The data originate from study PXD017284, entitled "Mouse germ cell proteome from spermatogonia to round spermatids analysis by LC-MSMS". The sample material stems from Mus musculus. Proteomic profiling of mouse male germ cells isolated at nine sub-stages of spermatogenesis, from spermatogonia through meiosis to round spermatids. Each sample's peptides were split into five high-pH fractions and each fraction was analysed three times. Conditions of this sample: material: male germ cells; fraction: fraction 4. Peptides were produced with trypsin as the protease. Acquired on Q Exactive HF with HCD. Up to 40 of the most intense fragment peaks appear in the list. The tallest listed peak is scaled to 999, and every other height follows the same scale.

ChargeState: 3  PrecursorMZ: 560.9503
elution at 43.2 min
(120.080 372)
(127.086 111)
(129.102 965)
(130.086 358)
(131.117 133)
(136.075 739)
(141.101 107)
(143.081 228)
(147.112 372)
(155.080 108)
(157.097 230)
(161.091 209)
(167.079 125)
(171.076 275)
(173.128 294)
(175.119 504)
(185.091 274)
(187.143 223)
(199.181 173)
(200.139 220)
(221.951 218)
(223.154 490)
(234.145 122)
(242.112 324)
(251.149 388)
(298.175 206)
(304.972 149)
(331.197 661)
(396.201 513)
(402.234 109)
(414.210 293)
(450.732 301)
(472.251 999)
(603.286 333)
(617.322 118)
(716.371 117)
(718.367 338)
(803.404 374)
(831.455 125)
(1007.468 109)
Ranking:
1. STAAMTSTVLTNTAPSK (confidence 0.90)
Modified residues: none
Calculated monoisotopic mass: 1679.8400 Da
Explained intensity: 34%
Backbone bonds with an ion: 7 of 16
Ion assignments:
m/z 129.102: y1-H2O
m/z 130.086: y1-NH3
m/z 147.112: y1
m/z 157.097: y3-H2O(2+)
m/z 161.091: a2
m/z 171.076: b2-H2O
m/z 234.145: y2
m/z 242.112: b3-H2O
m/z 331.197: y3
m/z 402.234: y4
m/z 617.322: y6
m/z 718.367: y7
m/z 831.455: y8